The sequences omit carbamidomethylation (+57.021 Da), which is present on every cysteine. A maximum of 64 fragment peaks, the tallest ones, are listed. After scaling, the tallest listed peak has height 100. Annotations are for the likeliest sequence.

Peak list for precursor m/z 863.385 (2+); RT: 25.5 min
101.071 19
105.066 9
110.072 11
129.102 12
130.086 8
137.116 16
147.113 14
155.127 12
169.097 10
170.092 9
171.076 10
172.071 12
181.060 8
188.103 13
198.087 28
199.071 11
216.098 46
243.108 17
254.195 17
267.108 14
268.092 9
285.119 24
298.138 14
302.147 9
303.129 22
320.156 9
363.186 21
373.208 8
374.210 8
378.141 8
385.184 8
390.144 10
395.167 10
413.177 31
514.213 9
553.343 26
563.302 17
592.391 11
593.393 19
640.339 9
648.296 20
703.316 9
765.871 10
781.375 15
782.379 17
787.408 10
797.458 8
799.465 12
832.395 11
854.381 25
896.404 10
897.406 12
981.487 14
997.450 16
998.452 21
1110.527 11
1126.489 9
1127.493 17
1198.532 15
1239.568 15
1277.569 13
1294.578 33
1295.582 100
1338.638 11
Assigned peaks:
1295.582  y12 isotope
216.098  b2
1294.578  y12
413.177  b4-H2O
198.087  b2-H2O
285.119  b3-H2O
303.129  b3
363.186  y3
998.452  y9 isotope
101.071  a1
782.379  y7 isotope
1127.493  y10 isotope
563.302  y5
997.450  y9
781.375  y7
298.138  internal PAE
147.113  y1
188.103  a2
897.406  y8 isotope
129.102  y1-H2O
199.071  b2-NH3
896.404  y8
1126.489  y10
514.213  internal PAETD
703.316  y13-NH3++
130.086  y1-NH3
Best hit: QSSQPAETDSMSLSEK isolated at M+1, 90%
Modified residues: none; Calculated mass: 1723.7571 Da; Explained intensity: 54%; Cleavages seen: 10 of 15; Protein: Zinc finger C3HC-type protein 1 (ZC3HC1, Q86WB0); Observed mass: 1724.755 Da (M+1 peak); Order not fixed by the main ion series: Q1-S2, P5-A6, S10-M11, S12-L13, S14-E15

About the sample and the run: The sample was obtained from Homo sapiens. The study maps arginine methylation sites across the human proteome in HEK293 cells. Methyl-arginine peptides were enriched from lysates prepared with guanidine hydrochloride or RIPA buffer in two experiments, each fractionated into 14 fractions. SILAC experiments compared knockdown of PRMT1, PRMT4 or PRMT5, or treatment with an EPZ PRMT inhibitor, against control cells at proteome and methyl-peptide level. The sample: strain: HEK293; material: cells; extract: total proteome; method: SILAC labelling; fraction: 06. The protein sample was treated with trypsin for digestion. Spectra were acquired by HCD fragmentation.